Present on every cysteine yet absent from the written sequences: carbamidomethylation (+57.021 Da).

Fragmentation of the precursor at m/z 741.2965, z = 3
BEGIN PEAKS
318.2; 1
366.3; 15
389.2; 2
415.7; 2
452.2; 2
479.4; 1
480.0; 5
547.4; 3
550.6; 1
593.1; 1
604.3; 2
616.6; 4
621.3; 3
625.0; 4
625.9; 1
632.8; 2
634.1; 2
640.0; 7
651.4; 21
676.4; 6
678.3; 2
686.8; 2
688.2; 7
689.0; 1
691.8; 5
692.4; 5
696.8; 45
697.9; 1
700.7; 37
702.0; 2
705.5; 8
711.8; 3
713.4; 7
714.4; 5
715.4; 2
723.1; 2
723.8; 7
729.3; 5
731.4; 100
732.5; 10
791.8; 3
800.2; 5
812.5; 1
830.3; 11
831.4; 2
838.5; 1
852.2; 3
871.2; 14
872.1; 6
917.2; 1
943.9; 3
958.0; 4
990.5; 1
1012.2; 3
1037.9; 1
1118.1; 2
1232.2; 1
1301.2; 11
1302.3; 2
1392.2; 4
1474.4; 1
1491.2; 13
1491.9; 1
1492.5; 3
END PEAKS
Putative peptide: YCGVCCASCNCVPSGTAGNK (0.99)
Mods: only the fixed ones
Monoisotopic mass: 2220.8479 Da
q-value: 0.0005
Organism: Oryza sativa
Residues whose order the peaks leave open: Y1-V4, S14-K20
Annotation: y8 (731.4); b11^2 (696.8); y8^2 (366.3); b7 (871.2); b12 (1491.2); y9 (830.3); y8 iso1 (732.5); b5 (640.0); y13^2 (676.4); b7 iso1 (872.1); b6 (800.2); b4 (480.0); b11 (1392.2); b8 (958.0); b10^2 (616.6); y15^2 (791.8); y14^2 (711.8); y7 (634.1); y9^2 (415.7); b9 (1118.1); y12^2 (632.8); y9 iso1 (831.4); b10 (1232.2)

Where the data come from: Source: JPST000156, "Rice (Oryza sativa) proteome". The sample was sourced from Oryza sativa. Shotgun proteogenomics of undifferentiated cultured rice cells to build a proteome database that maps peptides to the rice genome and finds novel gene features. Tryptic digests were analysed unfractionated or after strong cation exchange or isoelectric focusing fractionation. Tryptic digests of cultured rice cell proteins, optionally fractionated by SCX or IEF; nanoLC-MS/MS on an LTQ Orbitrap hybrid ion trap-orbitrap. Sample conditions: material: undifferentiated cultured cells; extract: tryptic digest; fraction: IEF fraction 5. For digestion, trypsin was used. Spectrometer: LTQ Orbitrap. Fragment m/z values are accurate only to about 0.5.